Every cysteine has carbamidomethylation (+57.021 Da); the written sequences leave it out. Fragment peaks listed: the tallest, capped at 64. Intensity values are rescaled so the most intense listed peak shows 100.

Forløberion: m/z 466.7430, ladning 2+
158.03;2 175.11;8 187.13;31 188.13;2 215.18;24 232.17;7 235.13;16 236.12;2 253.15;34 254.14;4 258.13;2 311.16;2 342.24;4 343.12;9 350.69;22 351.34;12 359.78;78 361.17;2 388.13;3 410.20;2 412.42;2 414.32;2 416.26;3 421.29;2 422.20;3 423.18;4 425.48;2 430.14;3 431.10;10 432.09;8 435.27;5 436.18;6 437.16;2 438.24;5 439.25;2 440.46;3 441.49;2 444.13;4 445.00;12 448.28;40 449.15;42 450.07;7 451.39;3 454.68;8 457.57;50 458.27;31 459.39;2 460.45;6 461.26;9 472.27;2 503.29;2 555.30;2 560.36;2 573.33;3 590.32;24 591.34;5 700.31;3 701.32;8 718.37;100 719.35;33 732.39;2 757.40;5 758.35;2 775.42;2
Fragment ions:
m/z 175.11: y1
m/z 187.13: a2
m/z 215.18: b2
m/z 232.17: y2
m/z 342.24: y3-H2O
m/z 343.12: b3 or y3-NH3
m/z 350.69: y6-H2O++
m/z 359.78: y6++
m/z 416.26: y7++
m/z 457.57: parent-H2O++
m/z 555.30: b5-H2O
m/z 573.33: b5
m/z 590.32: y5
m/z 591.34: y5 isotope
m/z 700.31: y6-H2O
m/z 701.32: b6
m/z 718.37: y6
m/z 719.35: y6 isotope
Proposed peptide: TLKDDQGR
Reliability: very strong
Formula: C37H65N13O15
Calculated monoisotopic mass: 931.4723 Da
Share of listed intensity explained: 56%
Cleavages seen: 6 of 7
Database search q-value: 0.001
Peptide ends: one end was not made by the enzyme
Residues whose order the peaks leave open: none

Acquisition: Organism(s): Escherichia coli. Sample details: method: C18 nanoLC, Orbitrap Fusion Lumos, positive mode, DDA CID. The digest was prepared with trypsin. The fragments were produced by CID. Expect fragment mass errors of up to 0.5 m/z.